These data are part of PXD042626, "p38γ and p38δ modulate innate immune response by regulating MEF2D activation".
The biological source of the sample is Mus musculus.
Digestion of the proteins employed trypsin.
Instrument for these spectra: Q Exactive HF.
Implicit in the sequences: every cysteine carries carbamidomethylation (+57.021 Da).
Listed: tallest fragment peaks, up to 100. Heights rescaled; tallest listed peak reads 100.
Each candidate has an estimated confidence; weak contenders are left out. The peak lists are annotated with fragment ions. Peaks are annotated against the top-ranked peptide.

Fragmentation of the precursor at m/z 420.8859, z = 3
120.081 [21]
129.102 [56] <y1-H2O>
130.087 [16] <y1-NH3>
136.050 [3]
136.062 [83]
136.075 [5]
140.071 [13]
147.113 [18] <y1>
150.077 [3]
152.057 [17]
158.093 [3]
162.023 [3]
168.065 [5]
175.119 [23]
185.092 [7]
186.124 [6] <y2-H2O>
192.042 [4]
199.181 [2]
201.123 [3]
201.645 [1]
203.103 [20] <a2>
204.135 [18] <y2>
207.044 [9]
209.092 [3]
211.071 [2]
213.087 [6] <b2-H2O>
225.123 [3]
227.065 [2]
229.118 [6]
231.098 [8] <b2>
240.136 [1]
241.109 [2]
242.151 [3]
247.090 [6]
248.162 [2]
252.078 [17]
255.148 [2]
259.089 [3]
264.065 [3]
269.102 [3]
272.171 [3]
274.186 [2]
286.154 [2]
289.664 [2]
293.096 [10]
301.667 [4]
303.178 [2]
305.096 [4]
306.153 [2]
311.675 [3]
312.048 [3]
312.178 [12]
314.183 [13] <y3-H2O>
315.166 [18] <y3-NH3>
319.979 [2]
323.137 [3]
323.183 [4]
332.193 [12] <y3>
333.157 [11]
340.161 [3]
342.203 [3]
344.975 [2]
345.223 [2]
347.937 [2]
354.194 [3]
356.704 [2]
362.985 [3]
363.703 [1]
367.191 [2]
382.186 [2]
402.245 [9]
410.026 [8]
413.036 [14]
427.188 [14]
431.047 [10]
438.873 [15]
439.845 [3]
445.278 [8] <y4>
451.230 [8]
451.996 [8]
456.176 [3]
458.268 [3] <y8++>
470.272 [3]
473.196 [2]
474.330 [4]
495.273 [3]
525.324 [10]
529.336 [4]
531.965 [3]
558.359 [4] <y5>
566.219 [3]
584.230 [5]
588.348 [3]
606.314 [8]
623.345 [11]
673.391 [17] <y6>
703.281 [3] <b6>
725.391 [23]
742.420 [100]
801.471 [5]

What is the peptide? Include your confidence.
TEDNKDLIQGK
Reliability: 0.99

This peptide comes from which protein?
Protein disulfide-isomerase A3 (Pdia3, P27773), residues 248 to 258.

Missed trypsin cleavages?
1, located after K5.